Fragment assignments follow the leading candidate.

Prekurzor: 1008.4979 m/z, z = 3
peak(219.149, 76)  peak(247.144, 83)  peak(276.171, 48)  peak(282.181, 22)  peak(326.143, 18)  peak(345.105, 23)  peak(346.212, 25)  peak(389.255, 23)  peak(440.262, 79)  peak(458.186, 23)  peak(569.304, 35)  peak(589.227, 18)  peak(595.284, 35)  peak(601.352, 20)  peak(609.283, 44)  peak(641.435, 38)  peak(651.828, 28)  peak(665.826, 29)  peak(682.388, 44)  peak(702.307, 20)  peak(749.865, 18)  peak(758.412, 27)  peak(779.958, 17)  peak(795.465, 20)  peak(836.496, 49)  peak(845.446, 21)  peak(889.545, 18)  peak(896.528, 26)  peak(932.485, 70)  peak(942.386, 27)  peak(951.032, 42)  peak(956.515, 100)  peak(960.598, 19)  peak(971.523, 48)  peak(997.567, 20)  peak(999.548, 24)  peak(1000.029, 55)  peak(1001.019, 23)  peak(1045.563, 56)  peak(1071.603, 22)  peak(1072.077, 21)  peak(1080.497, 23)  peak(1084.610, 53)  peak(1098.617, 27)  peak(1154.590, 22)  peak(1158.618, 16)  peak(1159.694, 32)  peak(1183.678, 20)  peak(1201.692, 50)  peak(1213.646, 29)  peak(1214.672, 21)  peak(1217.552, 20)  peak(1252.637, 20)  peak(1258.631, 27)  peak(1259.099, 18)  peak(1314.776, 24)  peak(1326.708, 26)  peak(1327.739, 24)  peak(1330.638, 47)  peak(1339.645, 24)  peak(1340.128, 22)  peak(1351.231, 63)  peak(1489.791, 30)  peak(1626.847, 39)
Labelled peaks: 641.44 y(6) | 889.55 y(8) +TF | 960.60 y(9) +A | 1159.69 y(11) +AQ | 932.49 y(17)²⁺ | 1339.65 y(23)²⁺ | 247.14 b(2) +FV | 346.21 b(3) +V | 1071.60 y(10)-NH3 | 1330.64 y(23)-H2O²⁺ | 219.15 a(2)
Peptide candidates:
1) FVVYEEDMFSDQNFLAQATFPVKGLK: good, 90%
Calculated monoisotopic mass: 3022.4786 Da
Mass error: -2.2 ppm
Share of listed intensity explained: 21%
Cleavages seen: 7 of 25
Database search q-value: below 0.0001
Protein match: 1-phosphatidylinositol 4,5-bisphosphate phosphodiesterase gamma-1 (PLCG1, P19174)
Location: 1159-1184
Protein's organism: Homo sapiens
Precursor neutral mass: 3022.472 Da
Order not fixed by the main ion series: F1-V2, Y4-F9, S10-L15, A16-Q17, T19-F20, P21-K26

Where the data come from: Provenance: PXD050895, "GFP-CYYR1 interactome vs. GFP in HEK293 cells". Material from Homo sapiens was analysed. Sample conditions: strain: HEK293; material: cell lysate; extract: GFP-Trap affinity pull-down. Protease: trypsin. MS/MS on Q Exactive HF-X, fragmentation by HCD.